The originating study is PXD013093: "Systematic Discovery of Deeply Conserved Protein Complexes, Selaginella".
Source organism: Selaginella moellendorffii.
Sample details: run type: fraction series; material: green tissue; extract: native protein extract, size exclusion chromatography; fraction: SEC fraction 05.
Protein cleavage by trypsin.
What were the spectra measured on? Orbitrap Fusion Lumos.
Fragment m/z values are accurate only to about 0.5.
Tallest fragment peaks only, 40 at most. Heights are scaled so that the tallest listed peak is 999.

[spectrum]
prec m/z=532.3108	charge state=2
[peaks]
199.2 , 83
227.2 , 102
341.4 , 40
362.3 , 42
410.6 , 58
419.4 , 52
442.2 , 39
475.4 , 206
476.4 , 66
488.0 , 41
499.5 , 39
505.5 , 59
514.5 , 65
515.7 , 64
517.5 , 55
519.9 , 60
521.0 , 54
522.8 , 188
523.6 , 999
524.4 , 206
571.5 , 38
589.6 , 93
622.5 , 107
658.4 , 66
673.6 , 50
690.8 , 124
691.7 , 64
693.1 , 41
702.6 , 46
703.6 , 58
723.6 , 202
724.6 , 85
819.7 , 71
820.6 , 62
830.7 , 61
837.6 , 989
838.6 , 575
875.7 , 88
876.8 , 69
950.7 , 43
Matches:
#1 LLNTFLQSK 99%
Mods: none
Explained intensity: 71%
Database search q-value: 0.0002
Measured neutral mass: 1062.607 Da
Labelled peaks:
precursor-18^2	523.6
y7	837.6
y7 isotope	838.6
y4	475.4
y6	723.6
y5	622.5
b2	227.2
b5	589.6
y6 isotope	724.6
a2	199.2
y7-18	819.7
y4 isotope	476.4
b7	830.7
y7^2	419.4
b6	702.6
y8	950.7
b3	341.4
b5-18	571.5